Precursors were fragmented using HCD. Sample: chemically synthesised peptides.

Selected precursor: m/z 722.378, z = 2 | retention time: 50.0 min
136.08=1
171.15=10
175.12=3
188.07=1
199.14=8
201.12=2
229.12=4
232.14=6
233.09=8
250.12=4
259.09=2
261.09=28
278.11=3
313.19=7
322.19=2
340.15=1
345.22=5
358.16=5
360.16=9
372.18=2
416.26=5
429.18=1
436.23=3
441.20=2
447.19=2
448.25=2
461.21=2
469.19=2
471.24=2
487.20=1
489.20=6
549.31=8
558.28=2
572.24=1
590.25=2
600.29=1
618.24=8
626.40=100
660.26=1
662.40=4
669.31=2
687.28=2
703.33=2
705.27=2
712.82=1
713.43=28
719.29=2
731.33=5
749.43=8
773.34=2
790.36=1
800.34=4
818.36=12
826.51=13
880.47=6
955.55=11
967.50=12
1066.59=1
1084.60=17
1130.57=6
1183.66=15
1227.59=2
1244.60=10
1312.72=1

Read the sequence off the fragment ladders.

The precursor at m/z 722.378 with charge 2+ has a neutral mass of 1442.741 Da.

y ions, from the C-terminus, starting at water plus a proton (19.018):
y1 175.12: +156.10 = R
y2 232.14: +57.02 = G
y3 345.22: +113.08 = L/I
y4 416.26: +71.04 = A
y6 626.40: +210.14 = maybe L/I + P; order not shown
y7 713.43: +87.03 = S
y8 826.51: +113.08 = L/I
y9 955.55: +129.04 = E
y10 1084.60: +129.05 = E
y11 1183.66: +99.06 = V
y12 1312.72: +129.06 = E
Difference between MH+ and the last y ion: 131.03 = M

The b ladder begins at 1.007 (a proton) and is read from the N-terminus:
b2 261.09: +260.08 = maybe E + M; order not shown
b3 360.16: +99.07 = V
b4 489.20: +129.04 = E
b5 618.24: +129.04 = E
b6 731.33: +113.09 = L/I
b7 818.36: +87.03 = S

These singly charged ions give only part of the sequence: MEVEELS[gap 210.14]ALGR. L is written for L/I.

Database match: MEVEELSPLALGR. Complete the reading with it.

210.14: PL, 210.137 by calculation
Total: 1442.744 Da calculated, 1442.741 Da from the precursor.

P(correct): 0.99
Fragment annotation:
175.12 → y1
201.12 → int. LS
229.12 → int. EV
232.14 → y2
233.09 → a2
259.09 → int. EE
261.09 → b2
340.15 → int. EVE-H2O
345.22 → y3
358.16 → int. EVE
360.16 → b3
372.18 → int. EEL
416.26 → y4
461.21 → a4
471.24 → int. VEEL
487.20 → int. EVEE
489.20 → b4
590.25 → a5
618.24 → b5
626.40 → y6
703.33 → a6
713.43 → y7
731.33 → b6
790.36 → a7
800.34 → b7-H2O
818.36 → b7
826.51 → y8
955.55 → y9
1066.59 → y10-H2O
1084.60 → y10
1183.66 → y11
1312.72 → y12
Another precursor seems to contribute: VVNYSMSILNFR/2 at m/z 721.88, with b2 199.14, b3 313.19, y2 322.19, y3 436.23, y4 549.31, y5 662.40, y6 749.43, y7 880.47, y8 967.50, y9 1130.57, y10 1244.60